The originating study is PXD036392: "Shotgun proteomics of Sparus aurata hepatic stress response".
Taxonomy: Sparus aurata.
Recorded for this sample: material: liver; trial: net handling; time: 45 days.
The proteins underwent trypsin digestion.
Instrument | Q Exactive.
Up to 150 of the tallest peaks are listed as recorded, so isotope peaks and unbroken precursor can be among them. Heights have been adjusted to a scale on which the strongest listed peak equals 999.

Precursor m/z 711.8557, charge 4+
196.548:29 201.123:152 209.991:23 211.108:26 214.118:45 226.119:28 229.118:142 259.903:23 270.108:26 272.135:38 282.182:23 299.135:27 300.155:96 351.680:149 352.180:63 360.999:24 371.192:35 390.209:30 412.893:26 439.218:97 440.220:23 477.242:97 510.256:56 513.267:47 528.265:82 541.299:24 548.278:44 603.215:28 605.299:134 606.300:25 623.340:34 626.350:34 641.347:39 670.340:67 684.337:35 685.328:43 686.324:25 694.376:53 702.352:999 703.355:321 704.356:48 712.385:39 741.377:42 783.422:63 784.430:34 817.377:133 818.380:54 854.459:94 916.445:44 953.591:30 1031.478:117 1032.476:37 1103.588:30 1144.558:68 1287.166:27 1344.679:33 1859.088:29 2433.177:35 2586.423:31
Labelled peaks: y7 (702.352); y7 13C (703.355); a2 (201.123); y7++ (351.680); b2 (229.118); y6 (605.299); y8 (817.377); y10 (1031.478); y4 (477.242); b4-H2O (439.218); internal-IDA (300.155); b9 (854.459); b5 (528.265); y11 (1144.558); b8 (783.422); y7++ 13C (352.180); b5-H2O (510.256); y8 13C (818.380); b7-H2O (694.376); y7 13C2 (704.356); internal-AAA (214.118); y5 (548.278); y9 (916.445); y7-NH3 (685.328); b6 (641.347); y2-NH3 (272.135); y10 13C (1032.476); internal-DAIA (371.192); y7-H2O (684.337); b8 13C (784.430); b6-H2O (623.340); y13 (1344.679); y3 (390.209); internal-PGA (226.119); b2-H2O (211.108); internal-DPG (270.108); y6 13C (606.300); b4-H2O 13C (440.220)
Candidate peptides: {"EVIDAIAAAISGTAGC(cam)SLLDVDPGASTNR": "almost certain, 99%"}
Molecular formula: C118H198N34O45S | Monoisotopic mass: 2843.3971 Da | Precursor mass error: -1.2 ppm | Bond coverage: 15 of 28 | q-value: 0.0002 | Species: Sparus aurata | Neutral mass: 2843.394 Da | Order not fixed by the main ion series: E1-V2, I3-A5, I10-C16, S17-L18, T27-R29